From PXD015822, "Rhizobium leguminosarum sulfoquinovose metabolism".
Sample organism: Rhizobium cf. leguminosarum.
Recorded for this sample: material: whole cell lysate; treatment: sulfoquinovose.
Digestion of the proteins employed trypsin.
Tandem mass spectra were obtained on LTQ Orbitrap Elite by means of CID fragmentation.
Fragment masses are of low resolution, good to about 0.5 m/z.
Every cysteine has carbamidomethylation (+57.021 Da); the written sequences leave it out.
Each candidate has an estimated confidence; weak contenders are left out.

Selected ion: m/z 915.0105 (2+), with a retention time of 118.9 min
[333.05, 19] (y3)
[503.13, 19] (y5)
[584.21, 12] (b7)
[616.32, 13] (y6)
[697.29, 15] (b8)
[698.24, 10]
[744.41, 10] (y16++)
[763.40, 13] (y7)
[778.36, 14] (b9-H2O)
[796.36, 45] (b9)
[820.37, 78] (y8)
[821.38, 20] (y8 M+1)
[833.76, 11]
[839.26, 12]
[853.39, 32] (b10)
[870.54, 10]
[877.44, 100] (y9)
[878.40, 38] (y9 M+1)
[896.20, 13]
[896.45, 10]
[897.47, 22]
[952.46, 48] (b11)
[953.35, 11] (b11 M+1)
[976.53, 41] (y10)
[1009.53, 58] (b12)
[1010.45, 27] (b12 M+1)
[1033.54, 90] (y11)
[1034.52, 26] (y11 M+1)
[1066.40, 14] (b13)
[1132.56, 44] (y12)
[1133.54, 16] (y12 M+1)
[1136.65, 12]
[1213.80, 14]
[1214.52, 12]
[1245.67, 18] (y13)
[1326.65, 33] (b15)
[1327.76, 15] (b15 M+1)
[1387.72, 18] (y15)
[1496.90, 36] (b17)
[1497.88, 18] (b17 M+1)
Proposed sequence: DGGIVAAIVGVGGFLGIGEK, 99%
Modified residues: none; Monoisotopic mass: 1828.0094 Da; Mass error: -1.6 ppm; Share of listed intensity explained: 88%; Bond coverage: 12 of 19; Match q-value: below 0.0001; Precursor neutral mass: 1828.006 Da; Order not shown by the fragments: D1-I4, G16-I17, G18-K20